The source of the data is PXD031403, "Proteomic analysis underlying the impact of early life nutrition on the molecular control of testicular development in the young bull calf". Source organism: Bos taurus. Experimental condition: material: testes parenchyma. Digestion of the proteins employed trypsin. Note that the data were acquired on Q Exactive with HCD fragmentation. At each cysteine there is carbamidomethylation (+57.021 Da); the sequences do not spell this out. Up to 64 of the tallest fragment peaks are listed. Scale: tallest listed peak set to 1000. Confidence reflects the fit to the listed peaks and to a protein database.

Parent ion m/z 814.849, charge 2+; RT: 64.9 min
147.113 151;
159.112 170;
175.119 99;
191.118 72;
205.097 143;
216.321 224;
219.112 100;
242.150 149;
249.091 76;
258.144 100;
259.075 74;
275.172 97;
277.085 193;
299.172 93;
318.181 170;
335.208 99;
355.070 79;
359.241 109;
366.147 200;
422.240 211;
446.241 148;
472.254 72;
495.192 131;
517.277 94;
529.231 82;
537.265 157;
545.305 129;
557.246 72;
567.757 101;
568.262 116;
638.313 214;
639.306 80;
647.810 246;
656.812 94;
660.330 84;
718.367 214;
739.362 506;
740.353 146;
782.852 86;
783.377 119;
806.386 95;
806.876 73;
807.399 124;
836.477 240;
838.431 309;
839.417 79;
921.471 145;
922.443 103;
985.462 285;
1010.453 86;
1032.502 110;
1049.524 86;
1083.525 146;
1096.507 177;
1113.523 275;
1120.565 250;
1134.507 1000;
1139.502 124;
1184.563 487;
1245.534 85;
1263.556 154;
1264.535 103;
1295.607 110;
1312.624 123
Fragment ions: 175.119: y1 +R | 359.241: y3 +AL | 545.305: y5 +AD | 660.330: y6 +D | 807.399: y7 +F | 1134.507: y10 +PDD | 567.757: y10++ | 1263.556: y11 +E | 219.112: b2 +FA | 366.147: b3 +M[+15.9949] | 495.192: b4 +E | 1245.534: y11-H2O | 191.118: a2 | 782.852: p-CH4SO++ | 568.262: y10++ isotope
Assignment: FAM[+15.9949]EPDDFDADALR - 0.99
Share of listed intensity explained: 25%
Backbone bonds with an ion: 8 of 13
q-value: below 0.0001
Source protein: Protein disulfide-isomerase A4 (PDIA4, Q29RV1)
Residues: 484-497
Species: Bos taurus